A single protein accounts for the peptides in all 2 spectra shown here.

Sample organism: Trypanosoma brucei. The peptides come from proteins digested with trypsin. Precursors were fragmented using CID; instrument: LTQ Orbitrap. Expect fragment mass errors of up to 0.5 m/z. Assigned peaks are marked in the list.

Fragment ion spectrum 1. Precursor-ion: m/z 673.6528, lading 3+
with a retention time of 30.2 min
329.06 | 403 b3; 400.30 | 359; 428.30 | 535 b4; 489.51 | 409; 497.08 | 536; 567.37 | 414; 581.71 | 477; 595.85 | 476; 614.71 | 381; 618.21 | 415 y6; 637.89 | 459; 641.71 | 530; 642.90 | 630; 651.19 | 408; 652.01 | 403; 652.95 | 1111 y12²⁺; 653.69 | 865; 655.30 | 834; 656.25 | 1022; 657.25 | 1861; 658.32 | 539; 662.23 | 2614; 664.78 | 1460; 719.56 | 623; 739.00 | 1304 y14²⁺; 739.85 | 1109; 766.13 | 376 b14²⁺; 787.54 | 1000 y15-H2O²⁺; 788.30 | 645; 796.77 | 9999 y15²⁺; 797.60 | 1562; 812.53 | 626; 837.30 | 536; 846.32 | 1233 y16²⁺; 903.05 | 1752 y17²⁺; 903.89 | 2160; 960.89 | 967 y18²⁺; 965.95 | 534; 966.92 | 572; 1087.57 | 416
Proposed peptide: VDNVDTADNTRVTEGDAAR [very strong]

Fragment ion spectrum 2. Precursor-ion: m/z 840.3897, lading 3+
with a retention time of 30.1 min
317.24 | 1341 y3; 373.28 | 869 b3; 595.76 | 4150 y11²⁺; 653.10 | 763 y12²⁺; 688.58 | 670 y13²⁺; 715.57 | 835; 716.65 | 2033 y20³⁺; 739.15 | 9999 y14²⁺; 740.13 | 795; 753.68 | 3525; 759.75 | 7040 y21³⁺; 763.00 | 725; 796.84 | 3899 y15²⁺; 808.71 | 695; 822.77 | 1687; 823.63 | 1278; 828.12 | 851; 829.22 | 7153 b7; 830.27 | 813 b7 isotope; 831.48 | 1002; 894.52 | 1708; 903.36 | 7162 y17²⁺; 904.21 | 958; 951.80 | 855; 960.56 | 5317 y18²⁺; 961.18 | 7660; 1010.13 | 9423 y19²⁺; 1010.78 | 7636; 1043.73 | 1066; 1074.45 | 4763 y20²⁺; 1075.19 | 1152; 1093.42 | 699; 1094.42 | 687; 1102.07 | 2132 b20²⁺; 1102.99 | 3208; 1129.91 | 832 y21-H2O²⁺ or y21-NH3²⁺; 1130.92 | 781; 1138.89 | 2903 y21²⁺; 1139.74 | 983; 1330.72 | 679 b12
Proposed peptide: NEEKVDNVDTADNTRVTEGDAAR [very strong]

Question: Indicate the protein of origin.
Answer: NTF2 domain-containing protein (Tb10.70.5500, Q38C20).

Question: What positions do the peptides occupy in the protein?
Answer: NEEKVDNVDTADNTRVTEGDAAR (348-370), VDNVDTADNTRVTEGDAAR (352-370).

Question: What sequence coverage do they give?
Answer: Coverage = 23/588 residues = 4%.